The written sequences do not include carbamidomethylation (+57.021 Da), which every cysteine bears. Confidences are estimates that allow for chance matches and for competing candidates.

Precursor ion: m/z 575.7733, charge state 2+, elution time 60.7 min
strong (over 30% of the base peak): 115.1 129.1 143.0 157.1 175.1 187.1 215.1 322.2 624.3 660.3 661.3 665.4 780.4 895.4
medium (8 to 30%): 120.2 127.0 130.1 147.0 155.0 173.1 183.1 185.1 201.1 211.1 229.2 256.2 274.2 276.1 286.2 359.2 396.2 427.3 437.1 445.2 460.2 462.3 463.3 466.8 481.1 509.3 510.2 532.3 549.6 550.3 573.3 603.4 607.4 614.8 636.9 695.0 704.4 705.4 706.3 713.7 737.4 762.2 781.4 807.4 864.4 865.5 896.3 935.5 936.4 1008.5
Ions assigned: {"175.1": "y1", "322.2": "y2", "437.1": "y3", "550.3": "y4", "665.4": "y5", "780.4": "y6", "895.4": "y7", "1008.5": "y8", "143.0": "b2", "256.2": "b3", "157.1": "y1-H2O", "532.3": "y4-H2O", "115.1": "a2", "120.2": "immonium F", "781.4": "y6+i", "896.3": "y7+i"}
Assignment: AALDDDLDFR
Conf.: 0.99
Other candidates: -
PTMs: none; Chemical formula: C49H75N13O19; Monoisotopic mass: 1149.5302 Da; Mass error: +1.6 ppm; Bonds covered: 8 of 9; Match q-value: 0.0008; Order taken from the database: none

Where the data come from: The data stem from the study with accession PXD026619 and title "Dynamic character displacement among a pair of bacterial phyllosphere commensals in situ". Species listed for the study: Rhizobium sp. Leaf68 and Sphingomonas sp. Leaf257. The protein sample was treated with trypsin for digestion. Recorded with HCD fragmentation (instrument: Orbitrap Fusion). Low-resolution MS/MS; allow 0.5 m/z on fragment masses.